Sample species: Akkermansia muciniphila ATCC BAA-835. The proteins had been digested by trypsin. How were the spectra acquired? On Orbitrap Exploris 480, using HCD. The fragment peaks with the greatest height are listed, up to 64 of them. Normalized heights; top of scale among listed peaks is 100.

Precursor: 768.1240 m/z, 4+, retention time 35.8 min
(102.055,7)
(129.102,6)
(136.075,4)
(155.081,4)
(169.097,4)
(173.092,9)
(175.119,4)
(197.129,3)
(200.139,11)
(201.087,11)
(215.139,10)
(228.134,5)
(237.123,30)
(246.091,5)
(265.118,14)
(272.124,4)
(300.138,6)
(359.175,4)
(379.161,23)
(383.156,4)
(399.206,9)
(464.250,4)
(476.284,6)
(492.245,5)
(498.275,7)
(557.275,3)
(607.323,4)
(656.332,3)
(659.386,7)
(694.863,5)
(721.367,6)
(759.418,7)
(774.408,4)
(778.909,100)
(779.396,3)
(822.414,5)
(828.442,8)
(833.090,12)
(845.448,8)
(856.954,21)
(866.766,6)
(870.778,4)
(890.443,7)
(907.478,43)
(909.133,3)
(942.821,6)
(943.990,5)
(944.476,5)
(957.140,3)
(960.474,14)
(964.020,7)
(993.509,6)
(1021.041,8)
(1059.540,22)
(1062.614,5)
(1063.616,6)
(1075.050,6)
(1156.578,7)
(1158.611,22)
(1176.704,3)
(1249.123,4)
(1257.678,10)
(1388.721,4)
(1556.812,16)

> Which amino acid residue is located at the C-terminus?
Arginine, written R.

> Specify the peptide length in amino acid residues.
The peptide has 27 residues.

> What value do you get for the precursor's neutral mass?
3068.467 Da = 4 × (m/z − 1.00728).

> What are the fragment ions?
102.055: a1
136.075: imm Y
173.092: a2
175.119: y1
201.087: b2
272.124: b3
383.156: b4-H2O
476.284: y4
607.323: y5
721.367: y6
822.414: y7
833.090: y21 3+
866.766: y22 3+
890.443: y23 3+
943.990: y16 2+
957.140: y25 3+
993.509: y17 2+
1075.050: y18 2+
1156.578: y19 2+
1249.123: y21 2+

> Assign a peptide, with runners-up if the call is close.
* EAAEATGQYYVNHRWLGGMLTNMSTIR (99%)
Probable co-eluting peptide: TYNITGVPAMVVVDADGKELGR, charge 3, m/z 769.07; its peaks: b2 265.118, b3 379.161, b4 492.245, y6 659.386, y7 774.408, y8 845.448, y9 960.474, y10 1059.540, y11 1158.611, y12 1257.678, y13 1388.721, y15 1556.812